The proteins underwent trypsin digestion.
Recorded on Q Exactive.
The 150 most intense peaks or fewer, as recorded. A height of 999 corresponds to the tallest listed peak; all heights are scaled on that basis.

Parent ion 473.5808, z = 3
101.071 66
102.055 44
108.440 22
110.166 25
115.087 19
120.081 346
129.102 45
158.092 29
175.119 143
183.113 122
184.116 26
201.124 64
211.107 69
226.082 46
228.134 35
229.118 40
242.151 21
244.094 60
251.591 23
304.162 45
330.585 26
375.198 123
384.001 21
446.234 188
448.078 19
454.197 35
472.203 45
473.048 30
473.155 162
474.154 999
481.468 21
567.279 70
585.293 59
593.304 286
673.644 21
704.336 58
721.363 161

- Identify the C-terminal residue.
  R (arginine).

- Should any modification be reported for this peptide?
  No modification to report.

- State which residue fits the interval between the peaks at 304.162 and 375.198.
  Taking the difference yields 71.036, in agreement with alanine (A), residue mass 71.037.

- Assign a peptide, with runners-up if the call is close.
  EVENLLQFAAER
Confidence: 99%

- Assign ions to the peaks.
  175.119 = y1; 304.162 = y2; 375.198 = y3; 446.234 = y4; 593.304 = y5; 721.363 = y6; 229.118 = b2; 585.293 = b5; 158.092 = y1-NH3; 704.336 = y6-NH3; 211.107 = b2-H2O; 454.197 = b4-H2O; 567.279 = b5-H2O; 102.055 = a1; 201.124 = a2; 226.082 = internal EN-H2O; 228.134 = internal NL; 242.151 = internal LQ; 244.094 = internal EN; 101.071 = immonium Q; 120.081 = immonium F

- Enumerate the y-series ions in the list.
  y1, y2, y3, y4, y5 and y6.

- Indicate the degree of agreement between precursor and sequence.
  The calculated value is m/z 473.5807, and the resulting error is +0.3 ppm.